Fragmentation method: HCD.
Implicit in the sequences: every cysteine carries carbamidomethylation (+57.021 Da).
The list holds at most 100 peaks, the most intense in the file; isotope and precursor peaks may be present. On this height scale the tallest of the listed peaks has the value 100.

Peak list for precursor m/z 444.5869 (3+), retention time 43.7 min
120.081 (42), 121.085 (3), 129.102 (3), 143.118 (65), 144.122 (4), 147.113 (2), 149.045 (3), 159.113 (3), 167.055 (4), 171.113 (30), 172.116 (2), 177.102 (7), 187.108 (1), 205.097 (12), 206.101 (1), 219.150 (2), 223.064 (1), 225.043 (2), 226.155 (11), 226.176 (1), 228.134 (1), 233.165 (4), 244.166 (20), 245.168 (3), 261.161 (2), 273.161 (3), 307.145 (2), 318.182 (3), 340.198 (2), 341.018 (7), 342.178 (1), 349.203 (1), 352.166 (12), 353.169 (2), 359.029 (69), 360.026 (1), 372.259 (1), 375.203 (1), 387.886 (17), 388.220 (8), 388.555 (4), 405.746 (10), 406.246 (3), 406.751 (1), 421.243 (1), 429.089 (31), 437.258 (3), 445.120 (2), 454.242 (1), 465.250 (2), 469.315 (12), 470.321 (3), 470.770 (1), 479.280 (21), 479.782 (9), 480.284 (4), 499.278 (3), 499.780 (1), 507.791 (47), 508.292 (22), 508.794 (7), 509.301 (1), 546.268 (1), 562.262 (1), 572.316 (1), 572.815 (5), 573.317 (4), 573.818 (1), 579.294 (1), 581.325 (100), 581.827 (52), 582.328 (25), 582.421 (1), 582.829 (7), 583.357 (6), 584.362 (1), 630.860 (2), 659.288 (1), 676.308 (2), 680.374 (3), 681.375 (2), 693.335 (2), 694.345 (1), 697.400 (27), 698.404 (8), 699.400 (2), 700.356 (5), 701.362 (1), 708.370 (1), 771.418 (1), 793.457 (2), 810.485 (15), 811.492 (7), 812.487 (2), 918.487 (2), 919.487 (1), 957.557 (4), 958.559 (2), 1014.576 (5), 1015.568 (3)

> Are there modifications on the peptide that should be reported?
No, nothing to report.

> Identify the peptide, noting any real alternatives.
AVFGFINNPKPK - very high, 99%

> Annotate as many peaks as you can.
120.081 is imm F; 121.085 is imm F isotope; 129.102 is y1-H2O; 143.118 is a2; 144.122 is a2 isotope; 147.113 is y1; 171.113 is b2; 172.116 is b2 isotope; 177.102 is FG-CO internal; 205.097 is FG internal; 206.101 is FG internal isotope; 226.155 is y2-H2O; 228.134 is IN internal; 233.165 is FI-CO internal; 244.166 is y2; 245.168 is y2 isotope; 261.161 is FI internal; 318.182 is b3; 340.198 is NPK internal; 342.178 is INN internal; 349.203 is y6^2+; 352.166 is FGF internal; 353.169 is FGF internal isotope; 372.259 is y3; 375.203 is b4; 387.886 is y10^3+; 388.220 is y10^3+ isotope; 388.555 is y10^3+ 2nd isotope; 405.746 is y7^2+; 406.246 is y7^2+ isotope; 406.751 is y7^2+ 2nd isotope; 454.242 is NNPK internal; 465.250 is FGFI internal; 469.315 is y4; 470.321 is y4 isotope; 470.770 is y8-NH3^2+; 479.280 is y8^2+; 479.782 is y8^2+ isotope; 480.284 is y8^2+ 2nd isotope; 499.278 is y9-NH3^2+; 499.780 is y9-NH3^2+ isotope; 507.791 is y9^2+; 508.292 is y9^2+ isotope; 508.794 is y9^2+ 2nd isotope; 572.815 is y10-NH3^2+; 573.317 is y10-NH3^2+ isotope; 573.818 is y10-NH3^2+ 2nd isotope; 581.325 is y10^2+; 581.827 is y10^2+ isotope; 582.328 is y10^2+ 2nd isotope; 582.829 is y10^2+ 3rd isotope; 583.357 is y5; 584.362 is y5 isotope; 630.860 is y11^2+; 680.374 is y6-NH3; 681.375 is y6-NH3 isotope; 697.400 is y6; 698.404 is y6 isotope; 793.457 is y7-NH3; 810.485 is y7; 811.492 is y7 isotope; 957.557 is y8; 958.559 is y8 isotope; 1014.576 is y9